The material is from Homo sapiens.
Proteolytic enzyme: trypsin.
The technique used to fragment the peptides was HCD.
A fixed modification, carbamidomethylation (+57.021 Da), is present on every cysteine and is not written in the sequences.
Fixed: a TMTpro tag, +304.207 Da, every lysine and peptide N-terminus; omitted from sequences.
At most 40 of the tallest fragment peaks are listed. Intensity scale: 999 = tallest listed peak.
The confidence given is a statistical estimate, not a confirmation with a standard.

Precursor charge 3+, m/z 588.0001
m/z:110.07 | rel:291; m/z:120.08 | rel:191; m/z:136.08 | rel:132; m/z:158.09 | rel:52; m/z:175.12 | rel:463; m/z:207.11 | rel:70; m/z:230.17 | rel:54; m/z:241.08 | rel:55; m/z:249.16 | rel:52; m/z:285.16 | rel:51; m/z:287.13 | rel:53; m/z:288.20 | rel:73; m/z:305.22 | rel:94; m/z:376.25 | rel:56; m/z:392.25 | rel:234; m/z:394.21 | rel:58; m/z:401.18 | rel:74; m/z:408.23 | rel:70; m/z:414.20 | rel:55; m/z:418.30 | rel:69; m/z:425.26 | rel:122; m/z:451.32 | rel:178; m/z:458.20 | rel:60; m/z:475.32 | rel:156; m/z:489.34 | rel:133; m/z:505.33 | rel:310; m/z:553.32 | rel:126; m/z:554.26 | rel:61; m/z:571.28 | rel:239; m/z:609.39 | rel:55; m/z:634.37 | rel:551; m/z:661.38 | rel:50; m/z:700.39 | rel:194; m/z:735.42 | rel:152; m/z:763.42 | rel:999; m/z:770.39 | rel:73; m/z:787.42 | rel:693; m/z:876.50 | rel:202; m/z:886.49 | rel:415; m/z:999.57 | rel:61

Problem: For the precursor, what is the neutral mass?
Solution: Neutral mass: 1760.978 Da; formula: (m/z − 1.00728) × 3.

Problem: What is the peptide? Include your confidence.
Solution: SIEEIVSFQHLR - 99%

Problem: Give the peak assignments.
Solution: 110.07 [H immonium] | 120.08 [F immonium] | 158.09 [y1-NH3] | 175.12 [y1] | 288.20 [y2] | 305.22 [cleaved tag] | 392.25 [b1] | 394.21 [y6^2] | 408.23 [y3-NH3] | 425.26 [y3] | 505.33 [b2] | 553.32 [y4] | 634.37 [b3] | 700.39 [y5] | 735.42 [a4] | 763.42 [b4] | 770.39 [y6-NH3] | 787.42 [y6] | 876.50 [b5] | 886.49 [y7] | 999.57 [y8]

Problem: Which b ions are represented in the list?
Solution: b1, b2, b3, b4 and b5.

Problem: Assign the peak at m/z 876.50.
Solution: You are looking at b5 at m/z 876.50, which corresponds to the first 5 residues (SIEEI), charge 1+.